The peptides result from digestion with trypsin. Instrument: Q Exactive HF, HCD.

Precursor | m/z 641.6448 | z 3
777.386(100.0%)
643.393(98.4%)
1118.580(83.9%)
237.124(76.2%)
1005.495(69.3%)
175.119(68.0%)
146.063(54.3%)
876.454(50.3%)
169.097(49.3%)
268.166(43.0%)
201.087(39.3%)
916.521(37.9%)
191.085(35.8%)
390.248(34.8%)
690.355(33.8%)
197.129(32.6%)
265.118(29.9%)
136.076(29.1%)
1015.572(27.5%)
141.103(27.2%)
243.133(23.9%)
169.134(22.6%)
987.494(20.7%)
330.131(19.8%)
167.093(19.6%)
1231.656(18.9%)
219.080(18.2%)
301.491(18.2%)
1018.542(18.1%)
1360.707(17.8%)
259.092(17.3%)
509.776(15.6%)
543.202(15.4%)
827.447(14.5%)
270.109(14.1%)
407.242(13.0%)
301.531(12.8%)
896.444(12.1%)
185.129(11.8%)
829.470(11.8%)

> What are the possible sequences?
{"MSGSAEEILEVSGQDSKR": 0.99}

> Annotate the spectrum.
175.119 y1; 191.085 a2; 201.087 AE internal; 219.080 b2; 243.133 EI internal; 259.092 EE internal; 330.131 AEE internal; 390.248 y3; 690.355 y6; 777.386 y7; 876.454 y8; 896.444 y17²⁺; 987.494 y9-H2O; 1005.495 y9; 1118.580 y10; 1231.656 y11; 1360.707 y12